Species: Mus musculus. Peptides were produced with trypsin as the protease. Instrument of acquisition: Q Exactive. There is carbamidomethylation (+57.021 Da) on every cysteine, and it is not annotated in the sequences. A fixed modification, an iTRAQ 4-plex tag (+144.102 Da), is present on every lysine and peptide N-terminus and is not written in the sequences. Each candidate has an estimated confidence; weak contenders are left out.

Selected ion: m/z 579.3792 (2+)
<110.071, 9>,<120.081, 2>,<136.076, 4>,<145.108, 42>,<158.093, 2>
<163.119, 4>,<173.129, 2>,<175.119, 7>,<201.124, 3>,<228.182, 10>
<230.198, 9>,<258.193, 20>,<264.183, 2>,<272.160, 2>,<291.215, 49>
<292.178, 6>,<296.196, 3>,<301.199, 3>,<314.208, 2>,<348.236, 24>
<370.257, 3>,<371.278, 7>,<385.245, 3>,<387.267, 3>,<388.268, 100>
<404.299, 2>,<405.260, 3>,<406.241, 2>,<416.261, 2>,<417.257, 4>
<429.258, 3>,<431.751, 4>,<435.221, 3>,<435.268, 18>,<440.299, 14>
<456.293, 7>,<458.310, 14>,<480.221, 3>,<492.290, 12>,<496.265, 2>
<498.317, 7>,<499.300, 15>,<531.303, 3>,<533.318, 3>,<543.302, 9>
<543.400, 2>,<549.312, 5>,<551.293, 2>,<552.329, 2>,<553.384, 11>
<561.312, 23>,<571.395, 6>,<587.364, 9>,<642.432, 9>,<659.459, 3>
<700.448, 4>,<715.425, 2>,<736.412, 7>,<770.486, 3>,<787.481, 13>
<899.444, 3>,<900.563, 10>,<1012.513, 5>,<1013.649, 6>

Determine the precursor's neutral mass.
Neutral mass: 1156.744 Da; formula: (m/z − 1.00728) × 2.

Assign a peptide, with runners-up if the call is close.
  IISLAQPK, probability 0.99

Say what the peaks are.
388.268 y2; 291.215 y1; 145.108 cleaved tag; 258.193 b1; 499.300 y3-NH3; 458.310 b3; 440.299 b3-H2O; 787.481 y6; 553.384 b4-H2O; 900.563 y7; 587.364 y4; 230.198 a1; 642.432 b5; 371.278 b2; 498.317 y3-H2O; 571.395 b4; 700.448 y5; 385.245 int. ISLA; 201.124 int. IS; 770.486 b6; 296.196 int. ISL-H2O; 370.257 y2-H2O; 543.400 a4; 314.208 int. ISL; 272.160 int. SLA; 173.129 int. IS-CO

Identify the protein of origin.
Sperm microtubule associated protein 2 (Spmap2, Q9JMB1), residues 328 to 335.